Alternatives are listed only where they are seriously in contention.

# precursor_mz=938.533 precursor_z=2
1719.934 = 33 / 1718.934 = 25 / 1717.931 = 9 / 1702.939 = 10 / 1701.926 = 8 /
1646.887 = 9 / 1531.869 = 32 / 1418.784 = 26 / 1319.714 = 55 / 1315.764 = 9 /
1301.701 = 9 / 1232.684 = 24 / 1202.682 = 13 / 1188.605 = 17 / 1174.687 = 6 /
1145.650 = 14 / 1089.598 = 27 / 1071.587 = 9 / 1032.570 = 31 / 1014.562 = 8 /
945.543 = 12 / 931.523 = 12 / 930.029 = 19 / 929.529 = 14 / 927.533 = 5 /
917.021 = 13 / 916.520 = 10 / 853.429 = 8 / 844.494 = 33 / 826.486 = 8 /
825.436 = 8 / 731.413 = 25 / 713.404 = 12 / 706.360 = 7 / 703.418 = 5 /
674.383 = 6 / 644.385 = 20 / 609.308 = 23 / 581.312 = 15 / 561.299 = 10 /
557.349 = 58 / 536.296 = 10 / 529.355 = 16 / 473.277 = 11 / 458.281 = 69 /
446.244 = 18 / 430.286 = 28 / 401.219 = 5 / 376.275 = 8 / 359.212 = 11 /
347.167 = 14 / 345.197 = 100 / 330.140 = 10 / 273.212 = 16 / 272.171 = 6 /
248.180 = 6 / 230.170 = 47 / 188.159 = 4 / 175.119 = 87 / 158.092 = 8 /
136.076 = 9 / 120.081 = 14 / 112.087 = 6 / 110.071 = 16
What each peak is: 175.12 (y1), 347.17 (y3), 561.30 (y5), 674.38 (y6), 931.52 (y9), 1145.65 (y11), 1232.68 (y12), 1319.71 (y13), 1418.78 (y14), 1531.87 (y15), 345.20 (b1), 458.28 (b2), 557.35 (b3), 644.39 (b4), 731.41 (b5), 844.49 (b6), 945.54 (b7), 1032.57 (b8), 1089.60 (b9), 1202.68 (b10), 1315.76 (b11), 158.09 (y1-NH3), 330.14 (y3-NH3), 1301.70 (y13-H2O), 713.40 (b5-H2O), 826.49 (b6-H2O), 927.53 (b7-H2O), 1014.56 (b8-H2O), 1071.59 (b9-H2O), 430.29 (a2), 529.36 (a3), 703.42 (a5), 1174.69 (a10), 929.53 (precursor-H2O 2+), 112.09 (imm(R-NH3)), 230.17 (cleaved tag), 930.03 (precursor-H2O 2+ isotope)
Suggested sequence: [TMT6plex]-DLVSSLTSGLLTIGDR (99%)
Calculated mass: 1875.0516 Da; Backbone bonds with an ion: 13 of 15; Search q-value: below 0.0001; Observed mass: 1875.051 Da

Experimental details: The sample material stems from Mus musculus. Recorded for this sample: strain: C57BL/6N; sex: male and female mixed in TMT set. Proteolysis was carried out with trypsin. Spectra were recorded on Orbitrap Exploris 240 using HCD fragmentation.